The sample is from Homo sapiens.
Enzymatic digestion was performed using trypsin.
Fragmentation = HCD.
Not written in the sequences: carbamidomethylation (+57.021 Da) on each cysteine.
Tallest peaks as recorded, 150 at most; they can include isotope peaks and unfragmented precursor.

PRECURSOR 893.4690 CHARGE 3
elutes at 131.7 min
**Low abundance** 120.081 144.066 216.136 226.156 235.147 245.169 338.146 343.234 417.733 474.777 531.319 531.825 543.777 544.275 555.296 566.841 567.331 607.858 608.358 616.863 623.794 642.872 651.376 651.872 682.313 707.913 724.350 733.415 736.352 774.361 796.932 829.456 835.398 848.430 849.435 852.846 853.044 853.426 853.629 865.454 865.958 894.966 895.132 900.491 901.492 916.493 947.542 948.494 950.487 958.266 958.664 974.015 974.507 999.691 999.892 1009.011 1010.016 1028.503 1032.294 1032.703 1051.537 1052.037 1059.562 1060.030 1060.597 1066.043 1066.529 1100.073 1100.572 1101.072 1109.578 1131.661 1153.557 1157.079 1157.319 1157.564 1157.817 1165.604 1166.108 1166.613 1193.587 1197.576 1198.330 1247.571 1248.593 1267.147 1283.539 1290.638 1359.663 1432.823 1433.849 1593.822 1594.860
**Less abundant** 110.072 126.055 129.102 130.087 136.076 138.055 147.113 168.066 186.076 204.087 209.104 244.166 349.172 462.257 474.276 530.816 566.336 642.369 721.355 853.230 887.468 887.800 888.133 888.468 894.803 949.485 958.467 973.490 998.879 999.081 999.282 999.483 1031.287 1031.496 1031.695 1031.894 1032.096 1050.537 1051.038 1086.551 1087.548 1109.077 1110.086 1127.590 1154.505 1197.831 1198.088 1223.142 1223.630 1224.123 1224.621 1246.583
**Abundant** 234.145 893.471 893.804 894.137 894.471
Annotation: 147.113: y1 +K, 234.145: y2 +S, 349.172: y3 +D, 462.257: y4 +I, 733.415: y7 +ATV, 848.430: y8 +D, 949.485: y9 +T, 1086.551: y10 +H, 543.777: y10^2, 1246.583: y11 +C, 623.794: y11^2, 1359.663: y12 +L, 774.361: y14^2 +TS, 209.104: b2 +AH, 338.146: b3 +E, 417.733: b7^2, 947.542: b8 +I, 474.276: b8^2, 530.816: b9^2 +I, 1131.661: b10 +A, 566.336: b10^2, 616.863: b11^2 +T, 1432.823: b13 +SL, 796.932: b14^2 +C, 865.454: b15^2 +H, 973.490: b17^2 +TD, 1009.011: b18^2 +A, 1109.077: b20^2 +TV, 1165.604: b21^2 +I, 1223.142: b22^2 +D, 129.102: y1-H2O, 130.087: y1-NH3, 216.136: y2-H2O, 607.858: b11-H2O^2, 651.376: b12-H2O^2, 707.913: b13-H2O^2, 1050.537: b19-H2O^2, 1100.073: b20-H2O^2, 887.468: prec-H2O^3, 893.471: prec^3, 110.072: immonium H, 235.147: y2+i, 474.777: b8^2+i, 531.319: b9^2+i, 531.825: b9^2+2i, 544.275: y10^2+i, 566.841: b10^2+i, 608.358: b11-H2O^2+i, 651.872: b12-H2O^2+i, 849.435: y8+i, 887.800: prec-H2O^3+i, 888.133: prec-H2O^3+2i, 888.468: prec-H2O^3+3i, 893.804: prec^3+i, 894.137: prec^3+2i, 894.471: prec^3+3i, 950.487: y9+i, 1051.038: b19-H2O^2+i, 1051.537: b19-H2O^2+2i, 1052.037: b19-H2O^2+3i, 1087.548: y10+i, 1100.572: b20-H2O^2+i, 1101.072: b20-H2O^2+2i, 1109.578: b20^2+i, 1110.086: b20^2+2i, 1166.108: b21^2+i, 1166.613: b21^2+2i
Assignment: AHEVRIQIIATSLCHTDATVIDSK (99%)
Modified residues: only the fixed ones
Elemental formula: C114H192N34O38S
Bonds covered: 18 of 23
Source protein: All-trans-retinol dehydrogenase [NAD(+)] ADH4 (ADH4, P08319)
Position in protein: 34-57
Organism: Homo sapiens